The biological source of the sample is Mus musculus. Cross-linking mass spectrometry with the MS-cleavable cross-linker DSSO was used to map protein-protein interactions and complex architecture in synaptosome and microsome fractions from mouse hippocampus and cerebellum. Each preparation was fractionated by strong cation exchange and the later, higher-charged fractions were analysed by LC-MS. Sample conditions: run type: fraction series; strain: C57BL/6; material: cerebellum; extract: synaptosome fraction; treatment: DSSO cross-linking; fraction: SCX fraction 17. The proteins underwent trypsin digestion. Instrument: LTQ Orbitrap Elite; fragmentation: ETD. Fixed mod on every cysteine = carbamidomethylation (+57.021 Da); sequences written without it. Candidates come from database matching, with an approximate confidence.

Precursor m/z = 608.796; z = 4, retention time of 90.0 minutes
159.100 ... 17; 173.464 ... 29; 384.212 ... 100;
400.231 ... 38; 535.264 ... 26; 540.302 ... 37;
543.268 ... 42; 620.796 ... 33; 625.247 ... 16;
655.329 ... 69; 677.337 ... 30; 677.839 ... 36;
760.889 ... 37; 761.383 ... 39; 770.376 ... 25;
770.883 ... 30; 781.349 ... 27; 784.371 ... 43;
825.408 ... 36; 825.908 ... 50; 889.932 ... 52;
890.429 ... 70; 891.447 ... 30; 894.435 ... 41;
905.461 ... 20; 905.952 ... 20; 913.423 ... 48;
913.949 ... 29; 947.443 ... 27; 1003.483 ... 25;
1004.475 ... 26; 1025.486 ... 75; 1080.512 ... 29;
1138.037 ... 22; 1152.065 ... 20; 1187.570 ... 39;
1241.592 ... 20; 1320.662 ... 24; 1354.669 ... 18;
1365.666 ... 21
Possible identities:
* DFTEDRIWLNGREEDVGQPR (99%)
Modifications: none; Formula: C104H158N32O36; Calculated mass: 2431.1516 Da; Bonds covered: 12 of 19; Protein: Diphosphomevalonate decarboxylase (Mvd, Q99JF5); Location: 60-79; Measured neutral mass: 2431.155 Da; Order not shown by the fragments: D1-D5, N10-G11, V16-G17, Q18-P19
Ion assignments:
159.10	z1
384.21	z3
400.23	y3
535.26	z9++
540.30	z5
620.80	z11++
625.25	c5
655.33	z6
677.34	z12++
677.84	z12++ 13C
760.89	c12++
770.38	z13++
770.88	z13++ 13C
781.35	c6
784.37	z7
825.41	c13++
825.91	c13++ 13C
889.93	c14++
890.43	c14++ 13C
894.44	c7
913.42	z8
947.44	c15++
1025.49	c17++
1080.51	c8
1138.04	c19++
1241.59	z11+H
1354.67	z12+H